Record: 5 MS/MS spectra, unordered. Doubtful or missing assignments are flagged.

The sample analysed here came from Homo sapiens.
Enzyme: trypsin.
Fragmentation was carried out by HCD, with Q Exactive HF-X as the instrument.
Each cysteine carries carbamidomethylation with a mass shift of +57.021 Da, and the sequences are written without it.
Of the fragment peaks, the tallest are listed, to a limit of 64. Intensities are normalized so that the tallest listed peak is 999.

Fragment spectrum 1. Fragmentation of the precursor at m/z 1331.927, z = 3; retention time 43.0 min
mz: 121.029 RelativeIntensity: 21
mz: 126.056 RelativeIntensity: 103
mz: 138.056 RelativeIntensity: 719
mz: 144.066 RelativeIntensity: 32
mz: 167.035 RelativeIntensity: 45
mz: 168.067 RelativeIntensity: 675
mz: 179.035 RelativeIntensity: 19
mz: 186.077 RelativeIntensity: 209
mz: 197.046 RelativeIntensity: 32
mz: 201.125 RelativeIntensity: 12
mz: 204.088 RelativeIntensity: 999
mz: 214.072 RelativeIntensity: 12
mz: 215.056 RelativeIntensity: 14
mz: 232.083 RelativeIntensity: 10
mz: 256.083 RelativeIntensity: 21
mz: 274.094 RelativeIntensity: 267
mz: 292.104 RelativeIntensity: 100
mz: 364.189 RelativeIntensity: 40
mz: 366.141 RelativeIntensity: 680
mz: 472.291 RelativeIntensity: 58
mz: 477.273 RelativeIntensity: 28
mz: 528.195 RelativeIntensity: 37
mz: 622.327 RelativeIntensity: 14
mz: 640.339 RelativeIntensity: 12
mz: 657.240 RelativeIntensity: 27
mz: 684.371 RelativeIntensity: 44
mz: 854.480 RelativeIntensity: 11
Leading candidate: unassigned

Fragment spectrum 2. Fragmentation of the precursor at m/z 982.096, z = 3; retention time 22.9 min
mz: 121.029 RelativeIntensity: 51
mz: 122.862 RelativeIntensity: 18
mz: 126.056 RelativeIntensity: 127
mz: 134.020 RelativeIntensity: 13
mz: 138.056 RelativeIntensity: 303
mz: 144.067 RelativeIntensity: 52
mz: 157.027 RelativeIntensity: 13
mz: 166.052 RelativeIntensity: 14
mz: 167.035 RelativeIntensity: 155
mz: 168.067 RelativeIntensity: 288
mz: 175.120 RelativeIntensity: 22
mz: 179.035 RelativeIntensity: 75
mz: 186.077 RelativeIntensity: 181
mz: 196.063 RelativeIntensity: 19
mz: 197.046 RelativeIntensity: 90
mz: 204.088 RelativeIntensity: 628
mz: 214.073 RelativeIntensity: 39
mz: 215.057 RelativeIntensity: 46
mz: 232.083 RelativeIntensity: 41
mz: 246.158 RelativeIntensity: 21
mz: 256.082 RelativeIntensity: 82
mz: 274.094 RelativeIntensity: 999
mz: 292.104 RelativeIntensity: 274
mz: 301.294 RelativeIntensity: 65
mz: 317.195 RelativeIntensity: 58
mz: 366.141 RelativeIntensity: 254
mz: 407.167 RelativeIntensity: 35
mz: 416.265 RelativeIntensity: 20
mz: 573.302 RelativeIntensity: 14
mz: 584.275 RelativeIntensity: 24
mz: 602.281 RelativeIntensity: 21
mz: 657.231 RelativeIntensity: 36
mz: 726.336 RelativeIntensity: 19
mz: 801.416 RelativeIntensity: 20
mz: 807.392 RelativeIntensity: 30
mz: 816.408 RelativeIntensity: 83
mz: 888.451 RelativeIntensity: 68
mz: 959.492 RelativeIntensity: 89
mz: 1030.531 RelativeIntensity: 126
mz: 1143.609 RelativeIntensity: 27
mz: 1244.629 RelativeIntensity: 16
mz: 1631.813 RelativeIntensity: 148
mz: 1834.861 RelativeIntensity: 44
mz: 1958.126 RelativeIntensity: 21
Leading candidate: GQDSTIAASEQQVAAR with O-linked sugar of composition HexNAc2Hex2NeuAc2 (+1312.455 Da); the site is not settled (90%)
Ion assignments: 175.120 (y1), 246.158 (y2), 317.195 (y3), 416.265 (y4), 801.416 (y7), 888.451 (y8), 959.492 (y9), 1030.531 (y10), 1143.609 (y11), 602.281 (b6), 584.275 (b6-H2O), 726.336 (b8-H2O), 138.056 (ox HexNAc fragment), 144.067 (ox HexNAc fragment), 168.067 (ox HexNAc-2H2O), 186.077 (ox HexNAc-H2O), 204.088 (ox HexNAc), 274.094 (ox NeuAc-H2O), 292.104 (ox NeuAc), 366.141 (ox HexHexNAc), 657.231 (ox HexHexNAcNeuAc), 816.408 (Y0++), 1631.813 (Y0), 1834.861 (Y1)

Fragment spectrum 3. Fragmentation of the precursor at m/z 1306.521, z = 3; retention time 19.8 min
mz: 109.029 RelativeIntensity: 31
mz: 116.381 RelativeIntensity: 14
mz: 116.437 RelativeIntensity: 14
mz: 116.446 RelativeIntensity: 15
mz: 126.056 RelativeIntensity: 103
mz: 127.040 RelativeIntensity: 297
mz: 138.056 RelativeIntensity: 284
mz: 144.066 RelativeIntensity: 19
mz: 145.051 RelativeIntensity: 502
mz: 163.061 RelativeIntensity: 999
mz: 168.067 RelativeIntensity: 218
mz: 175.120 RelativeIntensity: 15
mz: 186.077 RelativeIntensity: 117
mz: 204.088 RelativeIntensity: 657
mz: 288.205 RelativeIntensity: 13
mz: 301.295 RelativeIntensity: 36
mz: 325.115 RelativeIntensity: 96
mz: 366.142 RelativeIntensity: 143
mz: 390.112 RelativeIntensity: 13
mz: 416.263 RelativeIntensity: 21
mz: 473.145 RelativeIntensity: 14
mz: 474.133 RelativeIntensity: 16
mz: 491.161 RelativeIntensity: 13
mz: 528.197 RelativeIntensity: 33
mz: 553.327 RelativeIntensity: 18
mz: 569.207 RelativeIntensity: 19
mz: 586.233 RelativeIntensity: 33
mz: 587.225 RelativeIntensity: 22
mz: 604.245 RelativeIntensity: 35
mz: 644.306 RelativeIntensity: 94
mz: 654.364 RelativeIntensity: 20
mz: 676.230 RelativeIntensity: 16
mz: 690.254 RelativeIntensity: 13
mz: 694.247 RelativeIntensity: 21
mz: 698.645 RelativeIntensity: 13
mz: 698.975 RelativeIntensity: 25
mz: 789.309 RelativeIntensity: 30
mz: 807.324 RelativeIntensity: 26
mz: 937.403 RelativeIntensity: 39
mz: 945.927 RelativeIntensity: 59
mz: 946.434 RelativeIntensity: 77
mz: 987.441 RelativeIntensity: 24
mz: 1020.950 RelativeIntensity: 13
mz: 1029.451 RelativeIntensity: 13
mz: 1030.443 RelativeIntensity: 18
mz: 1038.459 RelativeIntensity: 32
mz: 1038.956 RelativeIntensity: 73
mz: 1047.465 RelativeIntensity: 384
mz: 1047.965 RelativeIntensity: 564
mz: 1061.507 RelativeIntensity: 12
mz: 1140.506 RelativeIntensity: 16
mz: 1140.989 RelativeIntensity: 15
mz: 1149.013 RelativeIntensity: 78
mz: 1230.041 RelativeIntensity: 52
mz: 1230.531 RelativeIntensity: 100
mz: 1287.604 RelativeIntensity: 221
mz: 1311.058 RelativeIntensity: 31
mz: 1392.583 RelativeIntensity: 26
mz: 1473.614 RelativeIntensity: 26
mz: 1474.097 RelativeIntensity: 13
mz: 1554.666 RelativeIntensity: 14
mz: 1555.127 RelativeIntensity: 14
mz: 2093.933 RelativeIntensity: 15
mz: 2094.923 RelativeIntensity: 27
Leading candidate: CNDTIPEDYETHQLR, glycosylated (about 2027 Da of glycan, composition uncertain) (90%)
Ion assignments: 175.120 (y1), 288.205 (y2), 416.263 (y3), 553.327 (y4), 654.364 (y5), 1061.507 (y8), 1287.604 (y10), 644.306 (y10++), 390.112 (b3), 491.161 (b4), 604.245 (b5), 473.145 (b4-H2O), 474.133 (b4-NH3), 586.233 (b5-H2O), 587.225 (b5-NH3), 138.056 (ox HexNAc fragment), 144.066 (ox HexNAc fragment), 168.067 (ox HexNAc-2H2O), 186.077 (ox HexNAc-H2O), 204.088 (ox HexNAc), 366.142 (ox HexHexNAc), 528.197 (ox Hex2HexNAc), 698.645 (Y1+++), 945.927 (Y0++), 1047.465 (Y1++), 1149.013 (Y2++), 1230.041 (Y3++), 1311.058 (Y4++), 2093.933 (Y1), 698.975 (Y1+++ 13C), 946.434 (Y0++ 13C), 1047.965 (Y1++ 13C), 2094.923 (Y1 13C)

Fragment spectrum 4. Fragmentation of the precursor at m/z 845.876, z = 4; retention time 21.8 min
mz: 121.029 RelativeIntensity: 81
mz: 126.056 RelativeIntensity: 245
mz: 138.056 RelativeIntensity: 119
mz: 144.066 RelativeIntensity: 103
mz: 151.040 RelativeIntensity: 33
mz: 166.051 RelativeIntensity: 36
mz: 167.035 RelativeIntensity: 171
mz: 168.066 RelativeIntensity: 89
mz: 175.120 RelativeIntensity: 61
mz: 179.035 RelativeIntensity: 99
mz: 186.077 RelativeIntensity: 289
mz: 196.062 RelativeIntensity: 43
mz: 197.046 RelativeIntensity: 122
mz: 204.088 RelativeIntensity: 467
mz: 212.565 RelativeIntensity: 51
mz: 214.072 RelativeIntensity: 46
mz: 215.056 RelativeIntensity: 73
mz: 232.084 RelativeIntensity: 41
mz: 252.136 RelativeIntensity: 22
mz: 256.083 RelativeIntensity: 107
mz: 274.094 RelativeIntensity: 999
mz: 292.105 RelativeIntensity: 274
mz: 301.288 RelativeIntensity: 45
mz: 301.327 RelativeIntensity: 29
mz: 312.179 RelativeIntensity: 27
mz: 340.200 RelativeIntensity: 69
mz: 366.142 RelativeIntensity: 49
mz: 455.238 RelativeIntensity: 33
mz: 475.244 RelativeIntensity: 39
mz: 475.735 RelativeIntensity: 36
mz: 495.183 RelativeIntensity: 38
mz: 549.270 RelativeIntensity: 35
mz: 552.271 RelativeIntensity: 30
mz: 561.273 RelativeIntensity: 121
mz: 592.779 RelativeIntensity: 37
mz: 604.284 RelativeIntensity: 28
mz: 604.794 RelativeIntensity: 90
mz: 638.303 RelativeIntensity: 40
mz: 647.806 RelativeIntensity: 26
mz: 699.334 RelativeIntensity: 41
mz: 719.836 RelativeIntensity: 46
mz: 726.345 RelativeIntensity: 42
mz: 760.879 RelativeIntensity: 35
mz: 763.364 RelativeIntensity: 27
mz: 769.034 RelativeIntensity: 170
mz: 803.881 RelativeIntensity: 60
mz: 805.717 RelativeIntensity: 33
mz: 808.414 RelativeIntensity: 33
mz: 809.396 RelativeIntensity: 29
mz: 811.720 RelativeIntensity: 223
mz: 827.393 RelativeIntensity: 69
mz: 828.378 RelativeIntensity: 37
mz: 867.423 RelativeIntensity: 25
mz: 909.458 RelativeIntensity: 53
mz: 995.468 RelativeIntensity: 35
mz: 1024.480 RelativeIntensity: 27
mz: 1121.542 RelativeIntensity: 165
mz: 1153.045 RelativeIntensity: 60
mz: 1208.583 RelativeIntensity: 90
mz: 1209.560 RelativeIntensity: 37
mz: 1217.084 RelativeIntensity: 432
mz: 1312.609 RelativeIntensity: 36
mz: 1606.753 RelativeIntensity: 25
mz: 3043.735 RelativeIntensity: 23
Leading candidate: GAPNKEETPATESPDTGLYYHR with O-linked sugar of composition HexNAc1Hex1NeuAc2 (+947.323 Da) (unlocalised) (90%)
Ion assignments: 175.120 (y1), 312.179 (y2), 475.244 (y3), 638.303 (y4), 808.414 (y6), 909.458 (y7), 455.238 (y7++), 1024.480 (y8), 1121.542 (y9), 561.273 (y9++), 1208.583 (y10), 604.794 (y10++), 719.836 (y12++), 1606.753 (y14), 803.881 (y14++), 1153.045 (y20++), 769.034 (y20+++), 726.345 (b7), 827.393 (b8), 1312.609 (b13), 552.271 (y9-H2O++), 604.284 (b12-H2O++), 647.806 (b13-H2O++), 138.056 (ox HexNAc fragment), 144.066 (ox HexNAc fragment), 168.066 (ox HexNAc-2H2O), 186.077 (ox HexNAc-H2O), 204.088 (ox HexNAc), 274.094 (ox NeuAc-H2O), 292.105 (ox NeuAc), 366.142 (ox HexHexNAc), 811.720 (Y0+++), 1217.084 (Y0++), 340.200 (internal-PNK), 699.334 (internal-PNKEET)

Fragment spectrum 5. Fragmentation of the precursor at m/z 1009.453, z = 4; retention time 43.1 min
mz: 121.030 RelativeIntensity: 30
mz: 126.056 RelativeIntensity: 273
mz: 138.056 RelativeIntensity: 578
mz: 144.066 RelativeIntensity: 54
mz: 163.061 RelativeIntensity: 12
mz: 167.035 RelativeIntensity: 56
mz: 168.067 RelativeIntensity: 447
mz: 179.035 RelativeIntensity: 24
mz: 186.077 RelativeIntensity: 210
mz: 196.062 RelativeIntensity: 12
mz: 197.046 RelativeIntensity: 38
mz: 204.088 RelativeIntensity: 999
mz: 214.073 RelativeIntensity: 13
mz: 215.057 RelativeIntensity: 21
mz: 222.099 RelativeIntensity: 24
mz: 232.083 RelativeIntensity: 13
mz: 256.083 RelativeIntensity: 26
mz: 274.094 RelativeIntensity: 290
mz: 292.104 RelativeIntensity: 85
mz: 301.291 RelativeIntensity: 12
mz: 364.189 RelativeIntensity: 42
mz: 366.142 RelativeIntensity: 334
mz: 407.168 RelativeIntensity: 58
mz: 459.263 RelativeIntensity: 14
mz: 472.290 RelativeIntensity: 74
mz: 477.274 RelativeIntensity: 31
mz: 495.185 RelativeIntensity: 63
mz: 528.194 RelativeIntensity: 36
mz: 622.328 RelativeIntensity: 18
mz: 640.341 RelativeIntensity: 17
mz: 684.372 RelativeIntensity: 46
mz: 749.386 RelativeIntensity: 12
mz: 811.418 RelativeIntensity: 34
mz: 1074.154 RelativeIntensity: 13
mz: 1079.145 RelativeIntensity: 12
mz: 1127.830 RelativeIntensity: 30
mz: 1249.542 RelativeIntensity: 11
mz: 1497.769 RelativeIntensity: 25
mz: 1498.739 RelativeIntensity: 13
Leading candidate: no confident match